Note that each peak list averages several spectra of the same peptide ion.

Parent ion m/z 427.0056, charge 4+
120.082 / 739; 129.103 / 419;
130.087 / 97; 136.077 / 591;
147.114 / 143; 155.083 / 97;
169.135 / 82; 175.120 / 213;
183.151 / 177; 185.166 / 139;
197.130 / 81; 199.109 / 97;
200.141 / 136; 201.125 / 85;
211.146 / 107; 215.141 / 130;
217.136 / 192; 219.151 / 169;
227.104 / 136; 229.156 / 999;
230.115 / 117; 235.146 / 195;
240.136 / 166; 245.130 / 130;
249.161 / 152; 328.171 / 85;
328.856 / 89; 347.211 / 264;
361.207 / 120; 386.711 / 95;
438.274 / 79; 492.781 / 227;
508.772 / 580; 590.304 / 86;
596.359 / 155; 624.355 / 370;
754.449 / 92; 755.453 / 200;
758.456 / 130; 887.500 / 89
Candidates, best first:
  VVVPAAIAPEINDKIR	90%
Mods: none
Formula: C77H133N21O22
Explained intensity: 11%
Bonds covered: 4 of 15
Protein: D-alanine--D-alanine ligase A (ddlA, P0A6J8)
Residues whose order the peaks leave open: V1-A8, I11-I15
Annotated peaks:
y1 +R: 175.120
y6: 758.456
y7 +E: 887.500
y8(2+) +P: 492.781
y8(3+): 328.856
y3-17(2+): 200.141

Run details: The sample was prepared from Escherichia coli. Tandem mass spectra were obtained by HCD.